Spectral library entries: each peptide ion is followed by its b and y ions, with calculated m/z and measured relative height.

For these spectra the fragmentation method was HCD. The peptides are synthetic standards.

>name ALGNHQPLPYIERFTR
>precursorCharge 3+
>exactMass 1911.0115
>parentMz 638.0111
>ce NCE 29
moz = 175.119, rel = 77, id = y1; moz = 185.128, rel = 83, id = b2; moz = 242.150, rel = 28, id = b3; moz = 276.167, rel = 11, id = y2; moz = 290.172, rel = 42, id = y4 2+; moz = 356.193, rel = 15, id = b4;
moz = 423.235, rel = 12, id = y3; moz = 493.252, rel = 109, id = b5; moz = 541.293, rel = 92, id = y8 2+; moz = 546.285, rel = 41, id = b10 2+; moz = 579.336, rel = 22, id = y4; moz = 597.835, rel = 39, id = y9 2+;
moz = 621.310, rel = 181, id = b6; moz = 646.362, rel = 999, id = y10 2+; moz = 710.391, rel = 262, id = y11 2+; moz = 718.363, rel = 11, id = b7; moz = 778.920, rel = 169, id = y12 2+; moz = 818.933, rel = 17, id = b14 2+;
moz = 831.447, rel = 36, id = b8; moz = 835.942, rel = 56, id = y13 2+; moz = 864.452, rel = 233, id = y14 2+; moz = 1081.579, rel = 16, id = y8
$$$$

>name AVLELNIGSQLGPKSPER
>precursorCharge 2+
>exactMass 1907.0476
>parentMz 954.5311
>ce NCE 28
moz = 171.113, rel = 142, id = b2; moz = 175.119, rel = 176, id = y1; moz = 284.197, rel = 166, id = b3; moz = 401.214, rel = 254, id = y3; moz = 413.239, rel = 250, id = b4; moz = 488.246, rel = 266, id = y4;
moz = 640.366, rel = 208, id = b6; moz = 691.873, rel = 140, id = y13 2+; moz = 713.394, rel = 213, id = y6; moz = 770.416, rel = 374, id = y7; moz = 812.936, rel = 295, id = y15 2+; moz = 869.478, rel = 345, id = y16 2+;
moz = 883.500, rel = 214, id = y8; moz = 1138.647, rel = 131, id = b11; moz = 1155.612, rel = 999, id = y11; moz = 1268.696, rel = 313, id = y12; moz = 1382.739, rel = 319, id = y13; moz = 1495.823, rel = 195, id = y14
$$$$

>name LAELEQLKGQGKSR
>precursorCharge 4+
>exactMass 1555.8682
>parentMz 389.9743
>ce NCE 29
moz = 175.119, rel = 44, id = y1; moz = 185.128, rel = 225, id = b2; moz = 224.137, rel = 46, id = y4 2+; moz = 262.151, rel = 93, id = y2; moz = 288.167, rel = 6, id = y5 2+; moz = 291.847, rel = 5, id = y8 3+;
moz = 314.171, rel = 90, id = b3; moz = 316.677, rel = 119, id = y6 2+; moz = 334.533, rel = 27, id = y9 3+; moz = 377.547, rel = 53, id = y10 3+; moz = 380.725, rel = 328, id = y7 2+; moz = 390.246, rel = 35, id = y3;
moz = 415.242, rel = 247, id = y11 3+; moz = 427.255, rel = 13, id = b4; moz = 437.267, rel = 358, id = y8 2+; moz = 447.267, rel = 214, id = y4; moz = 458.256, rel = 66, id = y12 3+; moz = 481.935, rel = 151, id = y13 3+;
moz = 501.296, rel = 362, id = y9 2+; moz = 556.298, rel = 10, id = b5; moz = 565.817, rel = 907, id = y10 2+; moz = 575.326, rel = 55, id = y5; moz = 622.359, rel = 999, id = y11 2+; moz = 632.347, rel = 447, id = y6;
moz = 684.356, rel = 13, id = b6; moz = 686.881, rel = 152, id = y12 2+; moz = 760.442, rel = 178, id = y7; moz = 797.440, rel = 11, id = b7; moz = 873.526, rel = 71, id = y8; moz = 1001.585, rel = 18, id = y9
$$$$

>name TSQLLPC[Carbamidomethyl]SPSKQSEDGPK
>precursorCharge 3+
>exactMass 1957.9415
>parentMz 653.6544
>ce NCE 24
moz = 147.113, rel = 3, id = y1; moz = 189.087, rel = 62, id = b2; moz = 244.166, rel = 3, id = y2; moz = 301.187, rel = 43, id = y3; moz = 317.146, rel = 82, id = b3; moz = 416.214, rel = 7, id = y4;
moz = 430.230, rel = 116, id = b4; moz = 536.767, rel = 10, id = y10 2+; moz = 543.314, rel = 78, id = b5; moz = 580.283, rel = 15, id = y11 2+; moz = 632.289, rel = 10, id = y6; moz = 660.298, rel = 22, id = y12 2+;
moz = 708.825, rel = 999, id = y13 2+; moz = 760.347, rel = 6, id = y7; moz = 765.367, rel = 377, id = y14 2+; moz = 821.909, rel = 305, id = y15 2+; moz = 829.888, rel = 4, id = b15 2+; moz = 885.938, rel = 112, id = y16 2+;
moz = 887.429, rel = 2, id = b8; moz = 888.442, rel = 2, id = y8; moz = 929.454, rel = 13, id = y17 2+; moz = 1072.527, rel = 9, id = y10; moz = 1159.559, rel = 9, id = y11; moz = 1416.642, rel = 8, id = y13
$$$$

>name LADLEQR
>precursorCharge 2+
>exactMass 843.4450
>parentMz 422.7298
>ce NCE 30
moz = 175.119, rel = 67, id = y1; moz = 185.128, rel = 199, id = b2; moz = 273.156, rel = 4, id = y4 2+; moz = 300.155, rel = 126, id = b3; moz = 303.178, rel = 210, id = y2; moz = 432.220, rel = 146, id = y3;
moz = 545.304, rel = 334, id = y4; moz = 660.331, rel = 999, id = y5; moz = 731.368, rel = 652, id = y6
$$$$

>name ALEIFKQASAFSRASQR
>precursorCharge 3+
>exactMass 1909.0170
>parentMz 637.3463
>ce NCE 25
moz = 175.119, rel = 59, id = y1; moz = 185.128, rel = 286, id = b2; moz = 314.171, rel = 355, id = b3; moz = 427.255, rel = 126, id = b4; moz = 461.247, rel = 24, id = y4; moz = 461.746, rel = 18, id = y8 2+;
moz = 505.262, rel = 53, id = y9 2+; moz = 540.781, rel = 134, id = y10 2+; moz = 574.324, rel = 62, id = b5; moz = 604.810, rel = 433, id = y11 2+; moz = 668.858, rel = 528, id = y12 2+; moz = 725.396, rel = 22, id = b13 2+;
moz = 742.392, rel = 999, id = y13 2+; moz = 798.934, rel = 446, id = y14 2+; moz = 830.477, rel = 24, id = b7; moz = 863.455, rel = 521, id = y15 2+; moz = 868.460, rel = 22, id = b16 2+
$$$$

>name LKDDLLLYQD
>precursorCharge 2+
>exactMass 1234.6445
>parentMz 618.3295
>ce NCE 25
moz = 134.045, rel = 70, id = y1; moz = 242.186, rel = 86, id = b2; moz = 262.103, rel = 812, id = y2; moz = 349.708, rel = 8, id = b6 2+; moz = 357.213, rel = 33, id = b3; moz = 406.250, rel = 51, id = b7 2+;
moz = 425.167, rel = 574, id = y3; moz = 472.240, rel = 97, id = b4; moz = 487.781, rel = 78, id = b8 2+; moz = 538.251, rel = 215, id = y4; moz = 551.811, rel = 59, id = b9 2+; moz = 585.324, rel = 271, id = b5;
moz = 651.335, rel = 100, id = y5; moz = 698.408, rel = 624, id = b6; moz = 764.419, rel = 10, id = y6; moz = 811.492, rel = 999, id = b7; moz = 974.556, rel = 490, id = b8; moz = 994.473, rel = 8, id = y8;
moz = 1102.614, rel = 32, id = b9; moz = 1122.568, rel = 22, id = y9
$$$$

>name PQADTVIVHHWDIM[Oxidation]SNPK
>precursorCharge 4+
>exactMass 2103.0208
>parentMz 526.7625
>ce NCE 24
moz = 147.113, rel = 313, id = y1; moz = 226.119, rel = 260, id = b2; moz = 244.166, rel = 198, id = y2; moz = 297.156, rel = 153, id = b3; moz = 353.184, rel = 183, id = y6 2+; moz = 412.183, rel = 150, id = b4;
moz = 460.556, rel = 98, id = y11 3+; moz = 467.230, rel = 375, id = b12 3+; moz = 498.250, rel = 343, id = y12 3+; moz = 504.925, rel = 140, id = b13 3+; moz = 513.230, rel = 574, id = b5; moz = 549.788, rel = 126, id = b10 2+;
moz = 572.266, rel = 325, id = y9 2+; moz = 592.276, rel = 205, id = y5; moz = 612.299, rel = 510, id = b6; moz = 640.796, rel = 474, id = y10 2+; moz = 690.330, rel = 960, id = y11 2+; moz = 700.341, rel = 395, id = b12 2+;
moz = 725.383, rel = 168, id = b7; moz = 746.872, rel = 999, id = y12 2+
$$$$